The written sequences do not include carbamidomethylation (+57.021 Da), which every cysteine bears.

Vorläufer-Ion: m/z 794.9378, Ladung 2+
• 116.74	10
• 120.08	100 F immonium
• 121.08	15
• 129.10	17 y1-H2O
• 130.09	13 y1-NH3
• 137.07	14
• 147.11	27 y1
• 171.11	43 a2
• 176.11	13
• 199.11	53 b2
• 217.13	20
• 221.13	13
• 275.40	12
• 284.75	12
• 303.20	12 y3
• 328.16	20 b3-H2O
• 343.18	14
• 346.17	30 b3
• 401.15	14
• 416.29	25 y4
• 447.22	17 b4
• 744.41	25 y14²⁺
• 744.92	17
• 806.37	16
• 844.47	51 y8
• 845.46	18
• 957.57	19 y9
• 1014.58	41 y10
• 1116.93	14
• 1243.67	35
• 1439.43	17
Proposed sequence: TPFTQGLGLEELGVK, secure
Calculated mass: 1587.8508 Da | Precursor error: +6.4 ppm | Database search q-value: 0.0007 | From protein: Dihydrolipoyl dehydrogenase (LOC112294508, A9SNH9) | Precursor neutral mass: 1587.861 Da

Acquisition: Sample from Physcomitrium patens. Recorded for this sample: material: protonema; treatment: high light; time: 1 h; mixed genotypes: wild type background (plastid roGFP2 sensor line) and gr1 knockout. Proteolysis was carried out with trypsin. The fragmentation method was HCD, and the measurements were made on Q Exactive.